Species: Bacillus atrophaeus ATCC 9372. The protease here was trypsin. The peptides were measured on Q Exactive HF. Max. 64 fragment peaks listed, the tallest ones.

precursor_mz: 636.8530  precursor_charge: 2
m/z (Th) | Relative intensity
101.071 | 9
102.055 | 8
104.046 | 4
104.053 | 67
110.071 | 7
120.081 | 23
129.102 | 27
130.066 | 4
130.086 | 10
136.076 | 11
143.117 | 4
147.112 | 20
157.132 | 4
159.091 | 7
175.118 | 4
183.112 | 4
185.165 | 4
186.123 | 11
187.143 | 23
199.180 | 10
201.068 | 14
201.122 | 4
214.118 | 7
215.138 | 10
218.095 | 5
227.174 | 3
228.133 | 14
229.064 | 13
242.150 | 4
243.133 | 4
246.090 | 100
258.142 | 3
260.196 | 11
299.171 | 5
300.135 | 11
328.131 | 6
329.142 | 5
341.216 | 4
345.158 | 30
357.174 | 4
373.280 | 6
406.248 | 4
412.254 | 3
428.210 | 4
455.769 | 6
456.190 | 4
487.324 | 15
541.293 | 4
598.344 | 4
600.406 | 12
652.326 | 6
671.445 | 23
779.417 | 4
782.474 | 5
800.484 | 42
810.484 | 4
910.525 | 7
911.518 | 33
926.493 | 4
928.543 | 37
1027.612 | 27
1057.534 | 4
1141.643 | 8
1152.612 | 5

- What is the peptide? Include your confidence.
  {"MNVQEALNLLK": "very strong"}

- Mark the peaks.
  * 101.071 = imm Q
* 102.055 = imm E
* 104.053 = imm M
* 129.102 = y1-H2O
* 130.086 = y1-NH3
* 147.112 = y1
* 186.123 = NV-CO internal
* 199.180 = LL-CO internal
* 214.118 = NV internal
* 218.095 = a2
* 227.174 = LL internal
* 228.133 = VQ internal
* 229.064 = b2-NH3
* 246.090 = b2
* 260.196 = y2
* 299.171 = ALN internal
* 328.131 = b3-NH3
* 329.142 = QEA internal
* 341.216 = LNL internal
* 345.158 = b3
* 357.174 = VQE internal
* 373.280 = y3
* 412.254 = ALNL internal
* 428.210 = VQEA internal
* 455.769 = y8-H2O²⁺
* 456.190 = b4-NH3
* 487.324 = y4
* 600.406 = y5
* 671.445 = y6
* 782.474 = y7-H2O
* 800.484 = y7
* 910.525 = y8-H2O
* 911.518 = y8-NH3
* 928.543 = y8
* 1027.612 = y9
* 1141.643 = y10

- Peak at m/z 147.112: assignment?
  You are looking at y1 at m/z 147.112, which corresponds to the last residue (K), charge 1+.